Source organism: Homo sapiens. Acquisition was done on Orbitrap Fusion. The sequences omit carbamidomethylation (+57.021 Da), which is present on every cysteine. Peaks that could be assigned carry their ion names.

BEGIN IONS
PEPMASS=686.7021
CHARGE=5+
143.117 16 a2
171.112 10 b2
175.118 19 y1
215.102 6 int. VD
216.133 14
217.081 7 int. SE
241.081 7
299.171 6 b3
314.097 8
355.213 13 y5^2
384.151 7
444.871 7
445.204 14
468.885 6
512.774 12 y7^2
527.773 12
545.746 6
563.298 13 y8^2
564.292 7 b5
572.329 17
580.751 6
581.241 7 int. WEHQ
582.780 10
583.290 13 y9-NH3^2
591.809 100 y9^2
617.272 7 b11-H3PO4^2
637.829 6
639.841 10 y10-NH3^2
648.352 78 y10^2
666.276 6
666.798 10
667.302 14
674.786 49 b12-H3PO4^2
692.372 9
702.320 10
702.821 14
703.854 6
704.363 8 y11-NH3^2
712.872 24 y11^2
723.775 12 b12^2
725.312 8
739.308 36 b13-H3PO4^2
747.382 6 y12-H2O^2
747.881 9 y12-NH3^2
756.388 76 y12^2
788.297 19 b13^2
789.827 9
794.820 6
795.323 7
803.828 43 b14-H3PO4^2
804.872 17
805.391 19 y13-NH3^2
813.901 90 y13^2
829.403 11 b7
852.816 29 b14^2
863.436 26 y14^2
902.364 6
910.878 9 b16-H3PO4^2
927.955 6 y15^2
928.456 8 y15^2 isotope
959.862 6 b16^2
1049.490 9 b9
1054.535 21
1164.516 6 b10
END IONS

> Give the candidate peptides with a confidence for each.
AVQQHQHGYDS[Phospho]DEEVDSELGTWEHQLRR 98%

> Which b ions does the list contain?
b2, b3, b5, b7, b9, b10, b12, b13, b14 and b16.

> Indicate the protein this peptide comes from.
SURP and G-patch domain-containing protein 1 (SUGP1, Q8IWZ8), residues 475 to 502.